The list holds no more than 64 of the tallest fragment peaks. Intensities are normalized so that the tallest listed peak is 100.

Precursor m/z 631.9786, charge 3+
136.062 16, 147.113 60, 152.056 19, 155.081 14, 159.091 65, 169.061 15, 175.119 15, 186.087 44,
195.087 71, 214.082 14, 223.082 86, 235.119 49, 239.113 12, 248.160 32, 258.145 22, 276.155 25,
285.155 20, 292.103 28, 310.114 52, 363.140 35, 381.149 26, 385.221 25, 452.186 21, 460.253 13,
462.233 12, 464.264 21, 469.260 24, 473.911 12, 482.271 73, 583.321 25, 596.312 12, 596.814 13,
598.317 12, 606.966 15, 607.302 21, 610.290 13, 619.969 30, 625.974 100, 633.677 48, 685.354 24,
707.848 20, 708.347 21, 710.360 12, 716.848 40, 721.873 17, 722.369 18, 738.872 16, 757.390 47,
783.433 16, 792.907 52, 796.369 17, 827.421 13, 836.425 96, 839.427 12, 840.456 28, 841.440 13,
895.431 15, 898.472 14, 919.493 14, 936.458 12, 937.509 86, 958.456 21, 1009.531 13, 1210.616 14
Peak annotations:
y1	147.11
y2	276.16
y3	462.23
y8	958.46
y12^2	721.87
y13^2	757.39
y14^2	792.91
y15^2	836.43
b2	223.08
b3	310.11
b4	381.15
b5	452.19
b9	936.46
b12^2	610.29
b14^2	716.85
y2-H2O	258.15
y10-NH3	1210.62
y15-H2O^2	827.42
b3-H2O	292.10
b4-H2O	363.14
b14-H2O^2	707.85
a2	195.09
precursor-H2O^3	625.97
internal-PG	155.08
W immonium	159.09
b14-H2O^2+i	708.35
y12^2+i	722.37
Interpretation: (fo)-GHSAASQIRPGEVNWEK
Confidence: 90%
Mods: formylation on the N-terminus; Chemical formula: C81H124N26O27; Theoretical neutral mass: 1892.9129 Da; Precursor error: +0.6 ppm; Explained intensity: 54%; Source protein: 2-dehydro-3-deoxygluconokinase (CCNA_01563, A0A0H3C7R2); Protein positions: 128-144; Neutral mass: 1892.914 Da; Order not fixed by the main ion series: G1-H2, S6-R9, P10-E12, V13-N14

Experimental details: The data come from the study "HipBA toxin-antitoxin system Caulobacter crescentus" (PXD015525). Sample organism: Caulobacter vibrioides NA1000. Experimental condition: strain: NA1000; material: cells; genotype: wild type; time: exponential phase; medium: PYE; extract: SCX fraction, IMAC phosphopeptide enrichment. The sample was digested using trypsin. Which instrument and fragmentation? Q Exactive and HCD.